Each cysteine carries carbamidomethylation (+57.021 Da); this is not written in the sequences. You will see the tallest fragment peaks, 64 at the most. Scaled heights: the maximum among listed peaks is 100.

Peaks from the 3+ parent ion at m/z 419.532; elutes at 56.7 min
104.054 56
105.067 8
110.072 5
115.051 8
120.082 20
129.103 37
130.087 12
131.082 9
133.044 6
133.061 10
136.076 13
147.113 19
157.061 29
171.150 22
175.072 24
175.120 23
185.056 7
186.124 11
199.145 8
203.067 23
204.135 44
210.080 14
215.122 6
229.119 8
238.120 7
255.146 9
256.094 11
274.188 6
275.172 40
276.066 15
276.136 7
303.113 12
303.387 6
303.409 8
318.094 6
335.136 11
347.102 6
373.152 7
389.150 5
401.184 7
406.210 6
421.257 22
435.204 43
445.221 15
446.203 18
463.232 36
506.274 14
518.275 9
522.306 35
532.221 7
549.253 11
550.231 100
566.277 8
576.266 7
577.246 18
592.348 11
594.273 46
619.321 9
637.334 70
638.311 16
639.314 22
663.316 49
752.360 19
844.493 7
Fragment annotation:
ion	m/z
y1 +K	147.113
y2 +G	204.135
y3 +A	275.172
y4 +C	435.204
y5 +D	550.231
y6 +I	663.316
b3 +KYN	406.210
b4 +G	463.232
b5 +M	594.273
y1-H2O	129.103
y1-NH3	130.087
y2-H2O	186.124
y5-H2O	532.221
b4-H2O	445.221
b4-NH3	446.203
b5-H2O	576.266
b5-NH3	577.246
a5	566.277
internal ID	229.119
internal DC	276.066
internal NGM	303.113
internal YNG	335.136
internal DCA	347.102
internal IDC	389.150
imm(M)	104.054
imm(C(cam))	133.044
imm(Y)	136.076
Sequences that fit:
1) KYNGMIDCAGK (almost certain, 99%)
Modifications: only the fixed ones
Matched intensity: 55%
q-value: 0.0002
From protein: Congested-like trachea protein (colt, Q9VQG4)
Protein positions: 154-164
Observed mass: 1255.574 Da

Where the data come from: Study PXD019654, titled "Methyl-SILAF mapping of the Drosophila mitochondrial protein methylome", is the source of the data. Sample species: Drosophila melanogaster. Enzyme used for proteolysis: trypsin. These are HCD spectra.